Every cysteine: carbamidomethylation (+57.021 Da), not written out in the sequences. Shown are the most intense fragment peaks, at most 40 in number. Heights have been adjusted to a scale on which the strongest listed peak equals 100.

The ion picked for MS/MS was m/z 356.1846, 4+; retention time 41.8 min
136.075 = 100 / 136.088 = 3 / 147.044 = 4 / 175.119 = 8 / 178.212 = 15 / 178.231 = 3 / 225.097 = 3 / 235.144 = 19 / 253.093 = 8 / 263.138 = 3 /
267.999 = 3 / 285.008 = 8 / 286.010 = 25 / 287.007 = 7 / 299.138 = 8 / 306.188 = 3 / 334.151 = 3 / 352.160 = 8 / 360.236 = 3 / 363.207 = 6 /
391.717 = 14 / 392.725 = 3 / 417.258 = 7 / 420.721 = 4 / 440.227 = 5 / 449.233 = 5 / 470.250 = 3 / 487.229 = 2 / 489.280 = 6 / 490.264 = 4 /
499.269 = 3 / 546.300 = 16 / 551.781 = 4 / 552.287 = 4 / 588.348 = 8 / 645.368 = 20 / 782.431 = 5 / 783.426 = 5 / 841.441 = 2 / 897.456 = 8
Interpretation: VYYVDHVEK[+114.0429]R
Assignment confidence: firm, 99%
Mods: a diglycine remnant of ubiquitin on K9 | Monoisotopic mass: 1420.7099 Da | Precursor mass error: -0.4 ppm | Bonds covered: 7 of 9 | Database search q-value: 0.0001 | Source protein: E3 ubiquitin-protein ligase Itchy homolog (ITCH, Q96J02) | Location: 342-351 | Precursor neutral mass: 1420.709 Da
Labelled peaks: 175.119 is y1 | 417.258 is y2 | 546.300 is y3 | 645.368 is y4 | 782.431 is y5 | 391.717 is y5^2 | 897.456 is y6 | 449.233 is y6^2 | 263.138 is b2 | 440.227 is y6-H2O^2 | 235.144 is a2 | 225.097 is internal DH-CO | 253.093 is internal DH | 352.160 is internal VDH | 136.075 is imm. Y

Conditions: Taxon: Homo sapiens. Sample conditions: strain: HEK293T; material: cells; genotype: mysterin wild type overexpression; extract: K-ε-GG ubiquitin remnant peptide enrichment. The digest was prepared with trypsin. Note that the data were acquired on Orbitrap Fusion Lumos with HCD fragmentation.